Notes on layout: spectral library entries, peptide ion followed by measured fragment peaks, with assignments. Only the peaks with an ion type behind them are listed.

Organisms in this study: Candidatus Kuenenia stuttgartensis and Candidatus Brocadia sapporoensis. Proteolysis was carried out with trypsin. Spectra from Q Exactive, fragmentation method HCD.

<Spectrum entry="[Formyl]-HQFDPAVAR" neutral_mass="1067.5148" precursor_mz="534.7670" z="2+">
<peak_mz>513.316 110.072 166.062 294.121 175.120 266.126 101.072 276.110 775.413 138.067 525.762 628.344 538.208 84.045 246.157 903.472 496.295 169.098 268.167 556.216 158.093 539.195 229.131 886.448 257.162 120.082 443.236 112.088 528.223 339.203 345.226 88.040 413.197 328.198 441.191 416.264</peak_mz>
<I>1000 610 370 266 203 156 141 122 113 90 71 61 61 55 46 45 44 43 43 41 36 34 31 29 25 25 24 24 23 21 21 21 20 19 18 16</I>
<ion>"y5" "immonium H" "b1" "b2" "y1" "a2" "immonium Q" "b2-H2O" "y7" "a1" "p-H2O++" "y6" "b4-H2O" "immonium Q-NH3" "y2" "y8" "y5-NH3" "internal PA" "internal PAV" "b4" "y1-NH3" "b4-NH3" "y2-NH3" "y8-NH3" "y5++" "immonium F" "y8-H2O++" "immonium R-NH3" "a4" "internal PAVA" "y3" "immonium D" "a3" "y3-NH3" "b3" "y4"</ion>
</Spectrum>
P(correct): 0.90

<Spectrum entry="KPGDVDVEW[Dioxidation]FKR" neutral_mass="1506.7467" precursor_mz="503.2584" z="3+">
<peak_mz>450.284 175.120 270.109 612.301 120.081 484.206 668.355 650.344 225.646 303.215 797.397 201.124 1011.493 711.371 896.465 369.178 187.109 779.387 155.082 595.280 1282.610 215.103 226.154 387.152 690.335 433.258 993.485 127.087 681.330 276.172 398.204 840.414 209.129 497.274 878.456 594.289 1110.559 229.119 633.311 158.093 632.810</peak_mz>
<I>1000 989 694 533 459 437 409 338 325 302 294 292 256 253 207 201 195 193 183 135 131 122 111 110 109 107 107 103 102 98 97 85 85 79 78 77 75 74 70 68 65</I>
<ion>"y3" "y1" "internal PGD" "b6" "immonium F" "internal PGDVD" "y4" "y4-H2O" "y3++" "y2" "y5" "internal VE-CO" "y7" "b7" "y6" "internal PGDV" "internal DV-CO" "y5-H2O" "internal PG" "b6-NH3" "y10" "internal DV" "b2" "internal GDVD" "y11++" "y3-NH3" "y7-H2O" "internal PG-CO" "y11-H2O++" "internal FK" "b4" "b8" "b2-NH3" "b5" "y6-H2O" "b6-H2O" "y8" "internal VE" "y10-H2O++ isotope" "y1-NH3" "y10-H2O++"</ion>
</Spectrum>
P(correct): 0.90

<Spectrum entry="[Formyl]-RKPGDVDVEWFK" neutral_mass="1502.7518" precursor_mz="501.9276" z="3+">
<peak_mz>159.092 120.082 129.103 147.113 130.087 582.302 294.183 398.703 291.654 187.109 403.202 480.261 796.397 1024.511 823.402 215.104 609.307 344.146 201.125 282.650 564.291 708.377 229.119 341.188 185.106 313.198 276.173</peak_mz>
<I>1000 669 603 344 301 228 222 206 205 165 160 144 124 122 106 102 96 95 93 88 80 70 70 68 65 62 56</I>
<ion>"immonium W" "immonium F" "y1-H2O" "y1" "y1-NH3" "b5" "y2" "b7++" "b5++" "internal DV-CO" "y6-H2O++" "y3" "b7" "b9" "y6" "internal DV" "y4" "internal DVE" "internal VE-CO" "b5-H2O++" "b5-H2O" "y5" "internal VE" "b6++" "b1" "b2" "y2-H2O"</ion>
</Spectrum>
P(correct): 0.85